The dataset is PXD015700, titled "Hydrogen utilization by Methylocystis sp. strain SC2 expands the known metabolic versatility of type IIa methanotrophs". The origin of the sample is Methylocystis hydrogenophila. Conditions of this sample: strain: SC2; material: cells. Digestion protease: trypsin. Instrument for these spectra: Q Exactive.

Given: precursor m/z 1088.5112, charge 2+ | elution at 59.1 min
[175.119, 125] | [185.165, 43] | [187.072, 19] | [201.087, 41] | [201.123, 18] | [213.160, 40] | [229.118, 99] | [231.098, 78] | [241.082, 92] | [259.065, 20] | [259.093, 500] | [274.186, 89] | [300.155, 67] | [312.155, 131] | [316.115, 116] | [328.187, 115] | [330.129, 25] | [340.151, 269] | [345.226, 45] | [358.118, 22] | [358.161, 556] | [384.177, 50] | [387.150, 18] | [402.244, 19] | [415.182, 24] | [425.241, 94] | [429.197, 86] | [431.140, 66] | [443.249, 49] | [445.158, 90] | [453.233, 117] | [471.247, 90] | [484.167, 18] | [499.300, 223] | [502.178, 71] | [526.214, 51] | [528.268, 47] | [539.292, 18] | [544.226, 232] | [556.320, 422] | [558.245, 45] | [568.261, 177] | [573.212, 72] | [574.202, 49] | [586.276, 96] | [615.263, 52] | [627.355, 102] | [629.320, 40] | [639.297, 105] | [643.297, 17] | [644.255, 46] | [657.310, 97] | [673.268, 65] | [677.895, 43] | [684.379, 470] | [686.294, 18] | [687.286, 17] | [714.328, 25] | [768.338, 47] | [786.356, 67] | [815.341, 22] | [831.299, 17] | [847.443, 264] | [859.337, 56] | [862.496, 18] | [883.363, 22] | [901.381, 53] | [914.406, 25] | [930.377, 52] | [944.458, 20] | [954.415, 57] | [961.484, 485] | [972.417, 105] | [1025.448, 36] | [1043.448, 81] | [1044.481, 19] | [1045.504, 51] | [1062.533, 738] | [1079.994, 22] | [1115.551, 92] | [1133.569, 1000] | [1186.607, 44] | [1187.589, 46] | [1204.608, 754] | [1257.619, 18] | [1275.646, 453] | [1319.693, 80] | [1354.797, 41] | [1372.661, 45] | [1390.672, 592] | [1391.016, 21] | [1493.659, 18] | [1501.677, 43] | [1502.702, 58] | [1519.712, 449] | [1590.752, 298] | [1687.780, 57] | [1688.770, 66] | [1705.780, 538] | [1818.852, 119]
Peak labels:
175.119: y1
185.165: internal VI-CO
187.072: internal DA
201.087: internal AE
201.123: internal EV-CO
213.160: internal VI
229.118: internal EV
231.098: a2
241.082: b2-H2O
259.093: b2
274.186: y2
300.155: internal IDA
316.115: internal DAE
328.187: internal VID
340.151: b3-H2O
345.226: y3
358.161: b3
387.150: internal AEDA
402.244: y4
429.197: internal IDAE
431.140: internal DAED
443.249: a4
453.233: b4-H2O
471.247: b4
499.300: y5
539.292: y6-NH3
556.320: y6
568.261: b5-H2O
586.276: b5
627.355: y7
629.320: y14-H2O++
639.297: b6-H2O
657.310: b6
684.379: y8
768.338: b7-H2O
786.356: b7
847.443: y9
883.363: b8-H2O
901.381: b8
944.458: y10-NH3
961.484: y10
972.417: b9
1025.448: b10-H2O
1043.448: b10
1045.504: y11-NH3
1062.533: y11
1079.994: prec-NH3++
1115.551: y12-H2O
1133.569: y12
1186.607: y13-H2O
1187.589: y13-NH3
1204.608: y13
1275.646: y14
1372.661: y15-H2O
1390.672: y15
1519.712: y16
1590.752: y17
1687.780: y18-H2O
1688.770: y18-H2O isotope
1705.780: y18
1818.852: y19
Candidates, best first: {"EEVIDAEDAAATNYGAGPGAVR": 0.99}
Formula: C91H142N26O36
Calculated monoisotopic mass: 2175.0080 Da
Precursor error: -0.1 ppm
Bonds covered: 20 of 21
Residues the ladder does not order: none